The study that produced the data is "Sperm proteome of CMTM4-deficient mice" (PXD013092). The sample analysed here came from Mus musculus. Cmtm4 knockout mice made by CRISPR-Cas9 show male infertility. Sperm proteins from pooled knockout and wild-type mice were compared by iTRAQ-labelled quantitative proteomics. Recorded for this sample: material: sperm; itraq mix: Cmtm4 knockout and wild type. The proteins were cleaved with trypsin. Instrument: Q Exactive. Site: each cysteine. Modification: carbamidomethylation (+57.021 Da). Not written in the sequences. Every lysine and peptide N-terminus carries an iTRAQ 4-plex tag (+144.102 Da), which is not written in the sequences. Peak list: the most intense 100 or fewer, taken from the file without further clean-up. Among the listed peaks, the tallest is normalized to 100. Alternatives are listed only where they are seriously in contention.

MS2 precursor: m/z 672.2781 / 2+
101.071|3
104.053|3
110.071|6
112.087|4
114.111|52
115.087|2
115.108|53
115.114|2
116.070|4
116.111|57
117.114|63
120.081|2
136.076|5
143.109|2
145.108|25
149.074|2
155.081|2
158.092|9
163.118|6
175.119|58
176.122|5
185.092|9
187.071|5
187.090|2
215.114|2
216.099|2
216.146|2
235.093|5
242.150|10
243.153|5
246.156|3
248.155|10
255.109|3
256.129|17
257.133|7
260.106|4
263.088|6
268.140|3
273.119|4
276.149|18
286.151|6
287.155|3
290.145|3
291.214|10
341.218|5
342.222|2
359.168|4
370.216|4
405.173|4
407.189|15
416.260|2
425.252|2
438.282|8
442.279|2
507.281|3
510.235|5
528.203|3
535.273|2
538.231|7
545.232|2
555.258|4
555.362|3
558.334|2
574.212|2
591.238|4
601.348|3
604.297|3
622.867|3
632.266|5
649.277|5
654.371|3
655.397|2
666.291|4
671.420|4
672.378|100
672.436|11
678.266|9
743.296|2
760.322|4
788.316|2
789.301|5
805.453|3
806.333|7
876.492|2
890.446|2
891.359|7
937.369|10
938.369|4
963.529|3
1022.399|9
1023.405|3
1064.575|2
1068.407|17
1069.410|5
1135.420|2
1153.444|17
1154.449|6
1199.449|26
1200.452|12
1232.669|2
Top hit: MMMQSGES[Formyl]DR (90%)
Modified residues: formylation on S8; Chemical formula: C48[13C]3H86N15[15N]O20S3; Precursor mass error: -1.6 ppm; From protein: ADP/ATP translocase 4 (Slc25a31, Q3V132); Protein's organism: Mus musculus; Residues the ladder does not order: G6-E7
Labelled peaks: y1 +R = 175.12 | y2 +D = 290.15 | y3 +S[Formyl] = 405.17 | y5 +GE = 591.24 | y6 +S = 678.27 | y7 +Q = 806.33 | y8 +M = 937.37 | y9 +M = 1068.41 | b1 +M = 276.15 | b2 +M = 407.19 | b3 +M = 538.23 | b4 +Q = 666.29 | y1-NH3 = 158.09 | y2-NH3 = 273.12 | y5-NH3 = 574.21 | y7-H2O = 788.32 | y7-NH3 = 789.30 | a1 = 248.16 | a3 = 510.24 | Q immonium = 101.07 | M immonium = 104.05 | R-NH3 immonium = 112.09 | whole tag = 145.11 | tag reporter = 114.11 | tag reporter = 115.11 | tag reporter = 115.11 | tag reporter = 116.11 | tag reporter = 117.11 | y1 13C = 176.12 | y8 13C = 938.37 | y9 13C = 1069.41